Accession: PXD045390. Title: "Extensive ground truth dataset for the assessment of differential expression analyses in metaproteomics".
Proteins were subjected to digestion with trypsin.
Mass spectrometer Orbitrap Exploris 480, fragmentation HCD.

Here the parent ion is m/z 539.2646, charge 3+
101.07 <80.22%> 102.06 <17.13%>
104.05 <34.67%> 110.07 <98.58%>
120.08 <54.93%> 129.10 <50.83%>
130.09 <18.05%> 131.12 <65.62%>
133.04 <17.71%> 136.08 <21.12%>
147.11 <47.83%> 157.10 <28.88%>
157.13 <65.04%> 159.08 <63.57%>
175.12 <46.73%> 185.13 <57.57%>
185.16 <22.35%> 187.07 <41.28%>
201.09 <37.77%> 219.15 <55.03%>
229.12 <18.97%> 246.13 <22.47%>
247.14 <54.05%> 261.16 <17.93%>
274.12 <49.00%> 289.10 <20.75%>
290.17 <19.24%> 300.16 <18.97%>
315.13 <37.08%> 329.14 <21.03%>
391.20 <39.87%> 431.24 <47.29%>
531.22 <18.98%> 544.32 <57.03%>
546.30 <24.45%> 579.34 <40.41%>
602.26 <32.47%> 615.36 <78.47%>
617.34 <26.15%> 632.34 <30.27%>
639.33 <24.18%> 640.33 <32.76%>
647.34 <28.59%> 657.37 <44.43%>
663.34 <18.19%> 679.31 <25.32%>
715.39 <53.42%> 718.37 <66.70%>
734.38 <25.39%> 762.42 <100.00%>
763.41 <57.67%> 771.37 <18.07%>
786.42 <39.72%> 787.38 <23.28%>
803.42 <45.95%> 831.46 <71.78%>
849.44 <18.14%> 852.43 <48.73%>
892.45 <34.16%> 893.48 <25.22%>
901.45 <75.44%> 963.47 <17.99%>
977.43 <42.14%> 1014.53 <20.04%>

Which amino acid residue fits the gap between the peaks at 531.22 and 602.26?
The observed gap, 71.04, agrees with the residue mass of alanine (A), 71.04.

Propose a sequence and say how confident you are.
LC(+57.02)QEAIDAGFNHIK
ID confidence: fairly high, 90%

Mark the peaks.
110.07 H immonium; 101.07 Q immonium; 901.45 y8; 120.08 F immonium; 715.39 y6; 129.10 y1-H2O; 274.12 b2; 147.11 y1; 786.42 y7; 602.26 b5; 246.13 a2; 329.14 internal-QEA; 1014.53 y9; 531.22 b4; 300.16 internal-AID; 130.09 y1-NH3; 133.04 C(cam) immonium; 102.06 E immonium